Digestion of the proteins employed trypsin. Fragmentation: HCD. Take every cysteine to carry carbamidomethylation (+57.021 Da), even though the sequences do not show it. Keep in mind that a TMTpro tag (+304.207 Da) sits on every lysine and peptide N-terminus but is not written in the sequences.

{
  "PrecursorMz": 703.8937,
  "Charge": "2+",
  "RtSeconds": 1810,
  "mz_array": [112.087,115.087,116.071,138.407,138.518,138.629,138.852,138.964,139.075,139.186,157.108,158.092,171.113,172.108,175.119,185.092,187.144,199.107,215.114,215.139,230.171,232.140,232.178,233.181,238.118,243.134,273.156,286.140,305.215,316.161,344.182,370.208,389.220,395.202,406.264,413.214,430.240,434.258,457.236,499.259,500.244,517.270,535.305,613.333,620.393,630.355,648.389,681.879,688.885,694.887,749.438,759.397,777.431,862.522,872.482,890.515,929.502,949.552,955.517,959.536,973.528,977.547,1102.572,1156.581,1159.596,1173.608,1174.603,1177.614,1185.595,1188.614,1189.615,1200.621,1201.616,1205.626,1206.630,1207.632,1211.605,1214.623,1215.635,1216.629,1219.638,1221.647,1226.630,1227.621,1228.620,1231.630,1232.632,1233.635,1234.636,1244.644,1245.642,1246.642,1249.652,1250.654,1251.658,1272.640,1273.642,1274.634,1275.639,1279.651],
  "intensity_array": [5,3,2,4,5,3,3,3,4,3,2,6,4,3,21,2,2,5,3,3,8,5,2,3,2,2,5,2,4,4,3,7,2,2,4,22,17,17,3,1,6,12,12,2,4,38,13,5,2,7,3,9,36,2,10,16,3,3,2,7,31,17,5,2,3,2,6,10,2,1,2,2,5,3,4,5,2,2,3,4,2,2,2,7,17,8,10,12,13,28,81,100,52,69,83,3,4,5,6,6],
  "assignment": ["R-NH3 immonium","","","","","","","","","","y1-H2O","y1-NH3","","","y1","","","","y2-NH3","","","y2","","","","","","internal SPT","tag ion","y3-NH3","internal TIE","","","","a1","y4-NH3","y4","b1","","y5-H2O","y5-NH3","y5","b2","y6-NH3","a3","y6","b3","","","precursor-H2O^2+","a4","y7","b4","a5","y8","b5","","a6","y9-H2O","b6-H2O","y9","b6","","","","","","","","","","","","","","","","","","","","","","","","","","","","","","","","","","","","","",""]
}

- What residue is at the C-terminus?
  R, arginine.

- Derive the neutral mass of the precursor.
  1405.773 Da, i.e. (m/z − 1.00728) × 2.

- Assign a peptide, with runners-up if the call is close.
  ETIELSPTGR (0.99)

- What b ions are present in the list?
  b1, b2, b3, b4, b5 and b6.

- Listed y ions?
  y1, y2, y4, y5, y6, y7, y8 and y9.